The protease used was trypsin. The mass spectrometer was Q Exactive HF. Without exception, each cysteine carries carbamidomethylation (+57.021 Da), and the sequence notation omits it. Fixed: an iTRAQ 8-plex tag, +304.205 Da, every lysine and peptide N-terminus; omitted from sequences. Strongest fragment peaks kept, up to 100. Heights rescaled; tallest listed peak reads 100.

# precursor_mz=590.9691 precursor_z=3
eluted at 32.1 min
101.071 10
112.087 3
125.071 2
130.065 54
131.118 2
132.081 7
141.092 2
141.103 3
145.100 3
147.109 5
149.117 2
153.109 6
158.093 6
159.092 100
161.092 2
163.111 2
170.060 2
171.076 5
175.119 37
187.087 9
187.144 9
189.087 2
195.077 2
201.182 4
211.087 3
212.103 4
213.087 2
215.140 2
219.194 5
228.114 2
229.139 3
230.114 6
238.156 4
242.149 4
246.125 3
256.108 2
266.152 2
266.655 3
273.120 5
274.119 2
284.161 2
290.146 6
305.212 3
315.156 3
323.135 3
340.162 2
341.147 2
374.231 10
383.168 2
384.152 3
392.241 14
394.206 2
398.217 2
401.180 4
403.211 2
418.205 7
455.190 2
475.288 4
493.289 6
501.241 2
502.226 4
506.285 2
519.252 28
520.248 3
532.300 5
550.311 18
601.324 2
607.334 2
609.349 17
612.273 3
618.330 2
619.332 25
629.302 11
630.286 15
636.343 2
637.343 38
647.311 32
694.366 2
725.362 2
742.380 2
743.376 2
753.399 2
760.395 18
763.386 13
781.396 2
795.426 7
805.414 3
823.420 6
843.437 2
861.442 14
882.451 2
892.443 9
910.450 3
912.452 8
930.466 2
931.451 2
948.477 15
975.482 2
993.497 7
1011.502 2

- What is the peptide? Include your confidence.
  {"STGSWSTLQTQDR": "confident"}

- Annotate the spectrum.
  imm(Q) = 101.071 | imm(R-NH3) = 112.087 | y1-NH3 = 158.093 | imm(W) = 159.092 | int. ST-CO = 161.092 | int. ST-H2O = 171.076 | y1 = 175.119 | int. TL-CO = 187.144 | int. ST = 189.087 | int. QT-H2O = 212.103 | int. TL = 215.140 | int. QT = 230.114 | int. LQ = 242.149 | int. SW-CO = 246.125 | int. SW-H2O = 256.108 | y2-NH3 = 273.120 | int. SW = 274.119 | y2 = 290.146 | tag ion = 305.212 | y5-H2O++ = 315.156 | b1 = 392.241 | y3-NH3 = 401.180 | y3 = 418.205 | b2-H2O = 475.288 | b2 = 493.289 | y4-H2O = 501.241 | y4-NH3 = 502.226 | y4 = 519.252 | b3-H2O = 532.300 | b3 = 550.311 | a4 = 609.349 | b4-H2O = 619.332 | y5-H2O = 629.302 | y5-NH3 = 630.286 | b4 = 637.343 | y5 = 647.311 | y6-H2O = 742.380 | y6-NH3 = 743.376 | y6 = 760.395 | a5 = 795.426 | b5-H2O = 805.414 | b5 = 823.420 | y7-H2O = 843.437 | y7 = 861.442 | b6-H2O = 892.443 | b6 = 910.450 | y8-H2O = 930.466 | y8-NH3 = 931.451 | y8 = 948.477 | b7-H2O = 993.497 | b7 = 1011.502

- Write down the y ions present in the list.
  y1, y2, y3, y4, y5, y6, y7 and y8.

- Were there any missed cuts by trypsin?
  No.

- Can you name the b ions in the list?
  b1, b2, b3, b4, b5, b6 and b7.